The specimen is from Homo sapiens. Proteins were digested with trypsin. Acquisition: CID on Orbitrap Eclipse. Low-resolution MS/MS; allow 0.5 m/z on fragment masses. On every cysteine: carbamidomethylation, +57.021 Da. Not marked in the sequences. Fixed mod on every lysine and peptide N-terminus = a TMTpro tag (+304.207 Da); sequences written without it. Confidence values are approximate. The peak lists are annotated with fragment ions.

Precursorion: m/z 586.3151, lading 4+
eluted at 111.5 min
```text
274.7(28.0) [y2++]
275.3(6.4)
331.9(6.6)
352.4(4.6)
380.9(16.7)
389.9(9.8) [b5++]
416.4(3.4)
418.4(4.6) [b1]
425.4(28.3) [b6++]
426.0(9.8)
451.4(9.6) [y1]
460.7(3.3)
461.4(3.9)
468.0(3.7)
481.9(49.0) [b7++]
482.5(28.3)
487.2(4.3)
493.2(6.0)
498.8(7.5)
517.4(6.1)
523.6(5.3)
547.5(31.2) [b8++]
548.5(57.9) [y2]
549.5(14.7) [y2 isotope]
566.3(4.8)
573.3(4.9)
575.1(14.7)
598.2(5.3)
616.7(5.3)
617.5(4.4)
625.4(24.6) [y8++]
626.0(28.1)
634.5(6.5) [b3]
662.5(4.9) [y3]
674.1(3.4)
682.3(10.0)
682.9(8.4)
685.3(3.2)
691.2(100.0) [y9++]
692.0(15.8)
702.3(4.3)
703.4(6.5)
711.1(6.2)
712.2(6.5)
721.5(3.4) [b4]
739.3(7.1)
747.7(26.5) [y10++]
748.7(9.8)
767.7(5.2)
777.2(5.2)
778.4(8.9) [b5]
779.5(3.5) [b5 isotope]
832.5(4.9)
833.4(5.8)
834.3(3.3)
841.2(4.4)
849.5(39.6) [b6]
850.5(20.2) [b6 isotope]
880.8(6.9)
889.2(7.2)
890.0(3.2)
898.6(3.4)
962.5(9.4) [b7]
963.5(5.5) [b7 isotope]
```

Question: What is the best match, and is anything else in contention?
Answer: LSESGAIMTDLEENPK (99%)

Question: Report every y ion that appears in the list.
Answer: y1, y2, y3, y8, y9 and y10.

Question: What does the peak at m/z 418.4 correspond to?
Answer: That's b1 at m/z 418.4, in other words the first residue (L), charge 1+.

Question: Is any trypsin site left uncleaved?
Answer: No site was missed.